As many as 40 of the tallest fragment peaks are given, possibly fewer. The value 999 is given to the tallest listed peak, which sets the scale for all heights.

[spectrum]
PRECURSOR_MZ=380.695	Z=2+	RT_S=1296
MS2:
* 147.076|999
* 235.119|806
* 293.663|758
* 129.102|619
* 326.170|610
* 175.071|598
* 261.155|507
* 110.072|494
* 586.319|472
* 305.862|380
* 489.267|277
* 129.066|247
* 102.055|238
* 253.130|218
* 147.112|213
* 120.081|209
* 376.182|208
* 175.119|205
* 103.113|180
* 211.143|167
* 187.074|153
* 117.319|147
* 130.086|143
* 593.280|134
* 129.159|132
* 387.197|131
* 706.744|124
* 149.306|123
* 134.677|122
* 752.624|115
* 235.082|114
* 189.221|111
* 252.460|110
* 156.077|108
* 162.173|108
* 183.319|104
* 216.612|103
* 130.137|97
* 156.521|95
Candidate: SSPLDNK
Estimated probability: 0.99
Other possibilities: none
Molecular formula: C31H53N9O13
Explained intensity: 51%
Bond coverage: 5 of 6
Stretches of unproven order: none
Annotated peaks: 129.102 y1-H2O, 130.086 y1-NH3, 147.076 a2, 147.112 y1, 175.071 b2, 261.155 y2, 293.663 y5 2+, 326.170 int(PLD), 376.182 y3, 489.267 y4, 586.319 y5

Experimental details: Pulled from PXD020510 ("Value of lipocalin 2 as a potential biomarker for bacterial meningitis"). Species of origin: Homo sapiens. For digestion, trypsin was used. The spectra were recorded on Q Exactive HF.